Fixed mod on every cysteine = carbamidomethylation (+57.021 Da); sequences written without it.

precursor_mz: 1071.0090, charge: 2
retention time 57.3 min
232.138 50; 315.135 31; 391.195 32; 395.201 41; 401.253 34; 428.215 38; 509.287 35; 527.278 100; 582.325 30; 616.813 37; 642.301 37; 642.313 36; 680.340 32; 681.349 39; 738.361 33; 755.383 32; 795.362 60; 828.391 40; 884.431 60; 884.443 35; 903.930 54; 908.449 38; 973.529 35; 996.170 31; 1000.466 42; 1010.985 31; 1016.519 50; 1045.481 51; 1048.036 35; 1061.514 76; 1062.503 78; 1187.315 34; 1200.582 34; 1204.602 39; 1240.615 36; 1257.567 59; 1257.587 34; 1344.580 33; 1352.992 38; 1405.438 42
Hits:
1. AENLVDIEDAYIDGDIYGR (prob. 99%)
Mods: none
Calculated mass: 2139.9960 Da
Intensity explained: 40%
Bond coverage: 11 of 18
Measured neutral mass: 2140.003 Da
Order not shown by the fragments: A1-N3, D9-Y11, G14-I16, G18-R19
What each peak is: y2 = 232.14; b3 = 315.14; y3 = 395.20; b4 = 428.22; b5 = 527.28; b6 = 642.31; y6 = 680.34; b7-17 = 738.36; b7 = 755.38; y7 = 795.36; b8 = 884.43; y8 = 908.45; parent-17^2 = 1062.50; y11 = 1257.57

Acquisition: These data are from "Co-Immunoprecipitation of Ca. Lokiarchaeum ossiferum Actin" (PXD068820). The analysed material came from Candidatus Lokiarchaeum ossiferum. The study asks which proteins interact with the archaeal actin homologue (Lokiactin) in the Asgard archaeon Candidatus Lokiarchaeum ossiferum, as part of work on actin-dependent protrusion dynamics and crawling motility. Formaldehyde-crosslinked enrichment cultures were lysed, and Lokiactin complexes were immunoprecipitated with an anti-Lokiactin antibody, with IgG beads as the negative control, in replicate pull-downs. The sample: material: formaldehyde-crosslinked cell lysate; treatment: anti-Lokiactin antibody pull-down; extract: immunoprecipitation, on-bead digest. Digested with trypsin. The instrument in this experiment was timsTOF HT.